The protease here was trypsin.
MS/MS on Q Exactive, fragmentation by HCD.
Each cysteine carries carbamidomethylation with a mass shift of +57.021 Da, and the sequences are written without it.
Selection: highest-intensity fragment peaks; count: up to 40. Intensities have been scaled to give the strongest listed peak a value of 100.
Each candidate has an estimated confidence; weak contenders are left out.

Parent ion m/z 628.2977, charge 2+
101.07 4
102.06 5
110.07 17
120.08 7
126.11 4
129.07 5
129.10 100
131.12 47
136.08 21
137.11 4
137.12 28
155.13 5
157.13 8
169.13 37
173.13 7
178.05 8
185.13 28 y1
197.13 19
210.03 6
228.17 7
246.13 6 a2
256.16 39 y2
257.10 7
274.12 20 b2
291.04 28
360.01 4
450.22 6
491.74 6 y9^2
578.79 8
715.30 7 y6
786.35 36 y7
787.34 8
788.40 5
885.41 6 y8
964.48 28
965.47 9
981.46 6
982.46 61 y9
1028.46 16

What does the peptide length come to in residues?
Residues: 11.

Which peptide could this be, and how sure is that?
#1 LCPVASCPDAR[Label:13C(6)15N(4)], 0.99

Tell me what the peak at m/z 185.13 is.
m/z 185.13 is due to y1, that is, the last residue (R), charge 1+.

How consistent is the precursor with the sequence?
Theoretical m/z = 628.2935, thus error = +6.7 ppm.

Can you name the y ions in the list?
y1, y2, y6, y7, y8 and y9.